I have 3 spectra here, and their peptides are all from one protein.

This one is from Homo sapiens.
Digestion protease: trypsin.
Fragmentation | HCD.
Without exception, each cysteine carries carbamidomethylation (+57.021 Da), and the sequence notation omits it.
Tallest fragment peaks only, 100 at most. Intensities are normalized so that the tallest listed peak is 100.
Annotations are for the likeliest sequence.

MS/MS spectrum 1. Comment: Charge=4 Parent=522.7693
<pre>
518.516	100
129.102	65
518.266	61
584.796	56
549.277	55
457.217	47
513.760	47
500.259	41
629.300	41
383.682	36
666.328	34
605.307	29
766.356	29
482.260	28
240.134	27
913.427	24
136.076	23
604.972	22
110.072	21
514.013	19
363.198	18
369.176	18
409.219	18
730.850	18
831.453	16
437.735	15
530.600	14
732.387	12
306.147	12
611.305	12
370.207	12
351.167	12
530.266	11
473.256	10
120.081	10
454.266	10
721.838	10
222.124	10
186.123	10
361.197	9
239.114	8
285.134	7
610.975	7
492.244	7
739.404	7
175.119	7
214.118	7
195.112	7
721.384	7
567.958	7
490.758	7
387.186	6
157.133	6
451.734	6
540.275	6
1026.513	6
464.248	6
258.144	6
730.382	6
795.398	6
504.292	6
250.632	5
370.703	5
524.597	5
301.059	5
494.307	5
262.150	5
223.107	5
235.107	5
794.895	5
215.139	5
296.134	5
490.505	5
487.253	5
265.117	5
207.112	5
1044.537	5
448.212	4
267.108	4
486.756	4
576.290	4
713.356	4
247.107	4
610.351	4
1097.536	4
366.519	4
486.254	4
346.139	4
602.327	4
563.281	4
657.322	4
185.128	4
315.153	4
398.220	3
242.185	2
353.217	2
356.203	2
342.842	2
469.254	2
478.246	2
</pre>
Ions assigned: 175.119 is y1+ +R | 262.150 is y2+ +S | 363.198 is y3+ +T | 500.259 is y4+ +H | 250.632 is y4++ | 629.300 is y5+ +E | 315.153 is y5++ | 766.356 is y6+ +H | 383.682 is y6++ | 913.427 is y7+ +F | 457.217 is y7++ | 1026.513 is y8+ +I | 513.760 is y8++ | 342.842 is y8+++ | 549.277 is y9++ +A | 366.519 is y9+++ | 584.796 is y10++ +A | 666.328 is y11++ +Y | 730.850 is y12++ +E | 567.958 is y14+++ +IK | 610.975 is y15+++ +E | 490.505 is y16++++ +K | 258.144 is b2+ +EK | 387.186 is b3+ +E | 730.382 is b12++ | 487.253 is b12+++ | 794.895 is b13++ +E | 530.266 is b13+++ | 306.147 is y5-H2O++ | 448.212 is y7-H2O++ | 540.275 is y9-H2O++ | 657.322 is y11-H2O++ | 721.838 is y12-H2O++ | 240.134 is b2-H2O+ | 369.176 is b3-H2O+ | 482.260 is b4-H2O+ | 610.351 is b5-H2O+ | 739.404 is b6-H2O+ | 370.207 is b6-H2O++ | 451.734 is b7-H2O++ | 1044.537 is b9-H2O+ | 518.266 is precursor-H2O++++ | 518.516 is precursor-NH3++++ | 157.133 is internal-AI-CO | 185.128 is internal-AI | 207.112 is internal-YA-CO | 235.107 is internal-YA | 239.114 is internal-HT | 242.185 is internal-IK | 267.108 is internal-HE | 285.134 is internal-FH | 398.220 is internal-IFH | 469.254 is internal-AIFH | 492.244 is internal-KEYA | 110.072 is H immonium | 120.081 is F immonium | 136.076 is Y immonium | 490.758 is y16++++ iso1 | 530.600 is b13+++ iso1 | 611.305 is y15+++ iso1 | 795.398 is b13++ iso1
Rank 1: EKEIKEYAAIFHEHTSR
Reliability: very strong, 99%

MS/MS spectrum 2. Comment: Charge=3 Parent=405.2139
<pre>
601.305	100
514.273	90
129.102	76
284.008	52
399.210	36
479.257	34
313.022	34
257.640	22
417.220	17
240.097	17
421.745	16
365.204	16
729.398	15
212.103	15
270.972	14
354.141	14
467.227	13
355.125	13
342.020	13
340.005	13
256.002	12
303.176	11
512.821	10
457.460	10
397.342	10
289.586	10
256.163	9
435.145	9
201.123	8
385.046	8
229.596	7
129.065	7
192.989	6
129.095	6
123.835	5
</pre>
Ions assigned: 303.176 is y2+ +QR | 417.220 is y3+ +N | 514.273 is y4+ +P | 257.640 is y4++ | 601.305 is y5+ +S | 729.398 is y6+ +K | 365.204 is y6++ | 421.745 is y7++ +L | 479.257 is y8++ +D | 399.210 is b7++ | 240.097 is b2-NH3+ | 354.141 is b3-H2O+ | 355.125 is b3-NH3+ | 467.227 is b4-H2O+ | 212.103 is internal-PN
Rank 1: QQDLKSPNQR
Reliability: very strong, 99%

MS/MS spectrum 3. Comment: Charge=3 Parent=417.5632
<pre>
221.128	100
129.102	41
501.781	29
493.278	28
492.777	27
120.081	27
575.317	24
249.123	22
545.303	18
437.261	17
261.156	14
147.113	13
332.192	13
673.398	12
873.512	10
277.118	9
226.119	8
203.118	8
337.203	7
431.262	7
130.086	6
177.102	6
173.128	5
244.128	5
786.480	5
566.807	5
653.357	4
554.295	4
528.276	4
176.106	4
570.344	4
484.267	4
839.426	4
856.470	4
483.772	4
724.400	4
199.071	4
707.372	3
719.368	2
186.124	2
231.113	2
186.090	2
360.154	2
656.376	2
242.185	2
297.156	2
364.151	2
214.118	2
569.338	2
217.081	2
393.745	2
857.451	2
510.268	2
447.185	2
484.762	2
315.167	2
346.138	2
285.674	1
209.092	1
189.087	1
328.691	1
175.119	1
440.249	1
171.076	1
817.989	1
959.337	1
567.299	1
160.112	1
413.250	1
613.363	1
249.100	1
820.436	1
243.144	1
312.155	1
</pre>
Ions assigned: 147.113 is y1+ +K | 261.156 is y2+ +N | 332.192 is y3+ +A | 431.262 is y4+ +V | 545.303 is y5+ +N | 673.398 is y6+ +K | 337.203 is y6++ | 786.480 is y7+ +L | 393.745 is y7++ | 873.512 is y8+ +S | 437.261 is y8++ | 501.781 is y9++ +E | 575.317 is y10++ +F | 249.123 is b2+ +TF | 129.102 is y1-H2O+ | 130.086 is y1-NH3+ | 243.144 is y2-H2O+ | 244.128 is y2-NH3+ | 315.167 is y3-NH3+ | 413.250 is y4-H2O+ | 528.276 is y5-NH3+ | 656.376 is y6-NH3+ | 328.691 is y6-NH3++ | 492.777 is y9-H2O++ | 566.807 is y10-NH3++ | 231.113 is b2-H2O+ | 360.154 is b3-H2O+ | 447.185 is b4-H2O+ | 221.128 is a2+ | 186.124 is internal-NV-CO | 189.087 is internal-ES-CO | 199.071 is internal-ES-H2O | 214.118 is internal-NV | 217.081 is internal-ES | 242.185 is internal-LK | 277.118 is internal-FE | 346.138 is internal-FES-H2O | 364.151 is internal-FES | 120.081 is F immonium | 493.278 is y9-H2O++ iso1
Rank 1: TFESLKNVANK
Reliability: very strong, 99%

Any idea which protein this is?
Catenin alpha-3 (CTNNA3, Q9UI47).

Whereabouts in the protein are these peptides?
TFESLKNVANK (157-167), QQDLKSPNQR (192-201), EKEIKEYAAIFHEHTSR (408-424).

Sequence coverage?
4% of the sequence (38 out of 895 residues).